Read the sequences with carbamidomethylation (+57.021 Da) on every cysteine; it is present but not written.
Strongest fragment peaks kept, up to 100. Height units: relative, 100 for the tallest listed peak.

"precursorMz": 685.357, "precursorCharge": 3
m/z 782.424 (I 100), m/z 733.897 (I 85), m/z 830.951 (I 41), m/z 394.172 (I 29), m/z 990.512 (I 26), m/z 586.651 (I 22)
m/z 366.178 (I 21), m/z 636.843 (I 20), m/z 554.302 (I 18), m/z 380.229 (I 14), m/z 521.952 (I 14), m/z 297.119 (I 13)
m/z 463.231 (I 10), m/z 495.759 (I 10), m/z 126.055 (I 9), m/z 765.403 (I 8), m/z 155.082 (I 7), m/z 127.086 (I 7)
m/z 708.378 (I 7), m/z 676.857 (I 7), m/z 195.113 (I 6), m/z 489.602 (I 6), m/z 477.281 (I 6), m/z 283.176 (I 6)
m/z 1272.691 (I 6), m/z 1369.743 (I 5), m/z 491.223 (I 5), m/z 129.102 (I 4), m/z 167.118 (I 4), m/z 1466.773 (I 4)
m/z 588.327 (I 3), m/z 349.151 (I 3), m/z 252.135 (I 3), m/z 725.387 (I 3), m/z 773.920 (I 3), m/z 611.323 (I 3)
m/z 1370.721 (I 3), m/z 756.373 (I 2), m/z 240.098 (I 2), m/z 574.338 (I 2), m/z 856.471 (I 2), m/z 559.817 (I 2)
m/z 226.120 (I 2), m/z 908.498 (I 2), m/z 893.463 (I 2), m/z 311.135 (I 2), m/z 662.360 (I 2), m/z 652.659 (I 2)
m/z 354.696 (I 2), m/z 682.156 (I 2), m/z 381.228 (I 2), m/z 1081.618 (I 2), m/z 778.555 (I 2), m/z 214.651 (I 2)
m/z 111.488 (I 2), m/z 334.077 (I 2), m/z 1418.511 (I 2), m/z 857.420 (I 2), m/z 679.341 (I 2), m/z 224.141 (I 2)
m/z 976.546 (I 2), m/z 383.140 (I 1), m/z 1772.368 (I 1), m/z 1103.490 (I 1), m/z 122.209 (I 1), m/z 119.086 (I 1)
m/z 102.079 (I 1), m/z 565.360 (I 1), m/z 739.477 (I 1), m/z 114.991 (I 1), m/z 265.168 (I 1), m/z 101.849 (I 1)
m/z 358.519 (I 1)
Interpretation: (pyro)-QQGPPPPPPGKPQGPPPQGGR [secure, 99%]
Monoisotopic mass: 2053.0494 Da
Interpreted peaks: [(127.086, "internal GP-CO"), (155.082, "internal GP"), (167.118, "internal PP-CO"), (195.113, "internal PP"), (226.120, "internal PQ"), (240.098, "b2+"), (252.135, "internal GPP"), (283.176, "internal PGK"), (297.119, "b3+"), (354.696, "y7++"), (366.178, "a4+"), (380.229, "internal PPGK"), (394.172, "b4+"), (463.231, "a5+"), (477.281, "internal PPPGK"), (491.223, "b5+"), (495.759, "y10++"), (559.817, "y11++"), (574.338, "internal PPPPGK"), (586.651, "y18+++"), (588.327, "y12++"), (611.323, "y6+"), (636.843, "y13++"), (676.857, "y14-NH3++"), (708.378, "y7+"), (725.387, "y15-NH3++"), (733.897, "y15++"), (765.403, "y8+"), (773.920, "y16-NH3++"), (782.424, "y16++"), (830.951, "y17++"), (893.463, "y9+"), (990.512, "y10+"), (1272.691, "y13+"), (1369.743, "y14+"), (1466.773, "y15+")]

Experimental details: The analysed material came from Homo sapiens. Which fragmentation method? HCD.